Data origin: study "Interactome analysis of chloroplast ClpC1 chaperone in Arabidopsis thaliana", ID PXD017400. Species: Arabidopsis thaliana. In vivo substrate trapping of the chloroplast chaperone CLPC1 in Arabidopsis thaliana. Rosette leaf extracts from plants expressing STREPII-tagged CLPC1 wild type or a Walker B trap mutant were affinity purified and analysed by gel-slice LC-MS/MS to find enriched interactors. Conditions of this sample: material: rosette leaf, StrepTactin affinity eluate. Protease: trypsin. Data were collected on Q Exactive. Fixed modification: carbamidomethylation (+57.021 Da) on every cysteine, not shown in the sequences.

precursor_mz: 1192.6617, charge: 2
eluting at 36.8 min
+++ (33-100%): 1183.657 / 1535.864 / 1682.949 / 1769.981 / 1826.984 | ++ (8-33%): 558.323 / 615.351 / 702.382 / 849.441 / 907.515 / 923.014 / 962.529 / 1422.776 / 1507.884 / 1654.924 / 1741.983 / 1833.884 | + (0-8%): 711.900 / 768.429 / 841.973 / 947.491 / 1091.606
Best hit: (+27.99)-VGLKNPNRPIASFIFSGPTGVGK, 30%
Assigned peaks: 558.32 (y6), 615.35 (y7), 702.38 (y8), 711.90 (b13 2+), 768.43 (b14 2+), 841.97 (b15 2+), 849.44 (y9), 907.52 (b8), 923.01 (y18 2+), 962.53 (y10), 1091.61 (y11-H2O), 1183.66 (parent-H2O 2+), 1422.78 (b13), 1507.88 (a14), 1535.86 (b14), 1682.95 (b15), 1741.98 (a16), 1769.98 (b16), 1826.98 (b17)